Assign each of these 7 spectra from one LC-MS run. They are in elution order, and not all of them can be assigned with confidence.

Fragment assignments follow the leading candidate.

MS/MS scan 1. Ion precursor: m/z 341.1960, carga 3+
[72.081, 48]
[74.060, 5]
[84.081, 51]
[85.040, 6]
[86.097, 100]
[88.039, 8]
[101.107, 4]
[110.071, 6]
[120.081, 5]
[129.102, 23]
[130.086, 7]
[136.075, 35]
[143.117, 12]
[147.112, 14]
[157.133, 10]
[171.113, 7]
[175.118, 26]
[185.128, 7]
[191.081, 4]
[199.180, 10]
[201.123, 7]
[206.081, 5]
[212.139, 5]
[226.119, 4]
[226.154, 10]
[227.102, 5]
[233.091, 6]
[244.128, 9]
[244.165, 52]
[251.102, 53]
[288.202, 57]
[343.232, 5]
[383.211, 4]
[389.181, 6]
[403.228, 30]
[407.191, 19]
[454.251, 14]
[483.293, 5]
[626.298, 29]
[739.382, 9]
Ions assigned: immonium V at 72.081, y1^2 at 74.060, immonium K-NH3 at 84.081, immonium L/I at 86.097, immonium D at 88.039, a1 at 101.107, y1-H2O at 129.102, y1-NH3 at 130.086, immonium Y at 136.075, internal LG-CO at 143.117, y1 at 147.112, internal LG at 171.113, internal TV at 201.123, b2-H2O at 226.119, y2-H2O at 226.154, b2-NH3 at 227.102, b2 at 244.128, y2 at 244.165, y3 at 343.232, b3-H2O at 389.181, b3 at 407.191, y5-H2O at 483.293
Candidate peptides:
* KDYLGTVPK isolated at M+1	0.99
From protein: Guanylate cyclase (MEDL_20073, A0A8S3RGD5)
Organism: Mytilus edulis

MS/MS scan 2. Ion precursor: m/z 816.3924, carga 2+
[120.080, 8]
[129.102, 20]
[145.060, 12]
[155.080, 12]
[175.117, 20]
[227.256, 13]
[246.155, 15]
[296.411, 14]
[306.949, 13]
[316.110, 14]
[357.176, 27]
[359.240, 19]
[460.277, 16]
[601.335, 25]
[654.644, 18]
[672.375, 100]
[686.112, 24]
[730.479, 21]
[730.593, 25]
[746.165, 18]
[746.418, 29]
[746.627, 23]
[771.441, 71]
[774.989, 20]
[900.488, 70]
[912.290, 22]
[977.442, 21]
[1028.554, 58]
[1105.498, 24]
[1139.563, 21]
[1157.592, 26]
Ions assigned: b2 at 145.060, y1 at 175.117, y2 at 246.155, internal QEV at 357.176, y3 at 359.240, y5 at 601.335, y6 at 672.375, y7 at 771.441, y8 at 900.488, y9 at 1028.554, y10-NH3 at 1139.563
Candidate peptides:
* SGESNQQEVANQLAR isolated at M+1	0.95
From protein: DNAJC13 (MEDL_42823, A0A8S3TFT9)
Organism: Mytilus edulis

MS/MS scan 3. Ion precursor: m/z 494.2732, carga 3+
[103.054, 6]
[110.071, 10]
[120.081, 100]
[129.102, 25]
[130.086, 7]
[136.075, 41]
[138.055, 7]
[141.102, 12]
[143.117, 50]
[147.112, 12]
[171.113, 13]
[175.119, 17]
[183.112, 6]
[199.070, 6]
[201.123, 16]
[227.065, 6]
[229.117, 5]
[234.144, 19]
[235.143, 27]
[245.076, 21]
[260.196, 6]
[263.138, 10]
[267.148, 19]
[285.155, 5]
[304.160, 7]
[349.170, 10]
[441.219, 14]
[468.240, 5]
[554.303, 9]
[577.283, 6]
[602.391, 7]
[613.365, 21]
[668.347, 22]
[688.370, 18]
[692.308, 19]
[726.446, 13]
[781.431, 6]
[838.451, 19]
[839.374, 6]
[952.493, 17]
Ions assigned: y1-H2O at 129.102, y1-NH3 at 130.086, immonium Y at 136.075, y1 at 147.112, y2 at 260.196, y6 at 602.391
Candidate peptides:
* AM[+15.9949]KPAYAEAASLLK isolated at M+1	0.55
* none of these	0.45

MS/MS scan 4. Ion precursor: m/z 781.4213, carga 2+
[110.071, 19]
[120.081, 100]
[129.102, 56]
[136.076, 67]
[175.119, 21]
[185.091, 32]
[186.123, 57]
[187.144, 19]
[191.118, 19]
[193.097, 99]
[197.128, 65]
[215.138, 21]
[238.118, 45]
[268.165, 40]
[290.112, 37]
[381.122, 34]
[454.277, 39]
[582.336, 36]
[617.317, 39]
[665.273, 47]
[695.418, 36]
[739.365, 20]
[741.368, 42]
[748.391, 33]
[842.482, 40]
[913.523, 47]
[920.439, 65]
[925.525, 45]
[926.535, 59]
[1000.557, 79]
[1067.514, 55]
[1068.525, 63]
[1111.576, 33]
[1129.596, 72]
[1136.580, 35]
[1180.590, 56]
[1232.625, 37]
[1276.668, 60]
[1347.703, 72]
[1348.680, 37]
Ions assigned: immonium H at 110.071, immonium F at 120.081, y1-H2O at 129.102, a2 at 187.144, b2-H2O at 197.128, b2 at 215.138, b3-H2O at 268.165, y3 at 454.277, y4 at 582.336, y5 at 695.418, y6 at 842.482, y7 at 913.523, y8 at 1000.557, y9-H2O at 1111.576, y9 at 1129.596, y10 at 1276.668, y11 at 1347.703
Candidate peptides:
* ITAFESAFLQH[+57.0215]IK	0.70
* none of these	0.30

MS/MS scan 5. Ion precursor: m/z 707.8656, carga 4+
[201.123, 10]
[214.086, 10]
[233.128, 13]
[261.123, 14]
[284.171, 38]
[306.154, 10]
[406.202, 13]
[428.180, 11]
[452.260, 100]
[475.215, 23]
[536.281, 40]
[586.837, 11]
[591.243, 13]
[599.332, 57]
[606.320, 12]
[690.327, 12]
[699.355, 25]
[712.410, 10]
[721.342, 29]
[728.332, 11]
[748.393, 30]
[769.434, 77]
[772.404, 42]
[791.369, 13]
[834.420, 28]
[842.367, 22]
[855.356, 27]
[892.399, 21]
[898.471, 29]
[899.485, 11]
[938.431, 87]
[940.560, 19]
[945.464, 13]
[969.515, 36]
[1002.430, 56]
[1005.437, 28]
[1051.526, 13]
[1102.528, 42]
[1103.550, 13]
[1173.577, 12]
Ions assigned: y2 at 284.171, internal PAH at 306.154, y4 at 452.260, internal PYVD at 475.215, y5 at 599.332, y6 at 712.410, y7 at 769.434, b13^2 at 772.404, y8 at 898.471, b8 at 940.560, y9 at 969.515
Candidate peptides:
* KIIDKDINPYVDEWEAEGIFPAHK isolated at M+1	0.90
From protein: AtuD (MEDL_7309, A0A8S3Q7W6)
Organism: Mytilus edulis

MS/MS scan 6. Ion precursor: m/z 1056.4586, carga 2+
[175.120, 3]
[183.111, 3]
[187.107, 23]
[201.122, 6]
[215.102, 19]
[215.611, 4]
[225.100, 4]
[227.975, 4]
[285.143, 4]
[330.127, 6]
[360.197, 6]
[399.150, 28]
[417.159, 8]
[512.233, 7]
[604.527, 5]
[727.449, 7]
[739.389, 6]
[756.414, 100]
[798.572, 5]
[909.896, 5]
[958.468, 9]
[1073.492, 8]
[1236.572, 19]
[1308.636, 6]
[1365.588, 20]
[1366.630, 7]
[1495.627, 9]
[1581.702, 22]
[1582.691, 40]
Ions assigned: y1 at 175.120, internal SI-H2O at 183.111, a2 at 187.107, internal SI at 201.122, b2 at 215.102, b3 at 330.127, y3 at 360.197, b4-H2O at 399.150, b4 at 417.159, b5-H2O at 512.233, y6-NH3 at 739.389, y6 at 756.414, y8 at 958.468, y9 at 1073.492, y10 at 1236.572, y11 at 1365.588, y13 at 1581.702
Candidate peptides:
* DVDSISEEYDSDPWLNAR isolated at M+1	0.99
From protein: Uncharacterized protein (MEDL_5311, A0A8S3Q418)
Organism: Mytilus edulis

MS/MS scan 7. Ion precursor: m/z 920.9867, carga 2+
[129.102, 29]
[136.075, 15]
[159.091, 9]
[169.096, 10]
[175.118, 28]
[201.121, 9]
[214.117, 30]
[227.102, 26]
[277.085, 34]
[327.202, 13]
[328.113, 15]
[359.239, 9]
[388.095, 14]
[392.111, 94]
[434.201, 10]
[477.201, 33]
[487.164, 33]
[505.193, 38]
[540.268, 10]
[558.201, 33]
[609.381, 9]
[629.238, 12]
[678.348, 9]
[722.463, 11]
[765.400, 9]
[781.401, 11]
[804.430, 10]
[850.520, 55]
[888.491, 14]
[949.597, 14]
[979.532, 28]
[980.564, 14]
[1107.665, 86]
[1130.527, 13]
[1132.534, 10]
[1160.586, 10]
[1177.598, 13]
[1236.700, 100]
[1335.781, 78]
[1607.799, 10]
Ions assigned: y1 at 175.118, internal TV at 201.121, b2 at 277.085, b3-CH4SO at 328.113, y3 at 359.239, b3 at 392.111, a4 at 477.201, b4 at 505.193, b5-CH4SO at 540.268, y5 at 609.381, y6 at 722.463, y8 at 850.520, y9 at 949.597, y11 at 1107.665, y12 at 1236.700, y13 at 1335.781
Candidate peptides:
* M[+15.9949]EDIVEGTVGALHILAR isolated at M+1	0.99
From protein: CTNNB1 (MEDL_30816, A0A8S3S9Q1)
Organism: Mytilus edulis

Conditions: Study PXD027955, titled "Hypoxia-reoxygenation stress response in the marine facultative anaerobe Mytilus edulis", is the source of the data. The origin of the sample is Mytilus edulis. Recorded for this sample: material: digestive gland mitochondria; extract: phosphoprotein enrichment; treatment: hypoxia-reoxygenation (10 min anoxia, 15 min reoxygenation). Proteolytic enzyme: trypsin. Data acquired on Q Exactive.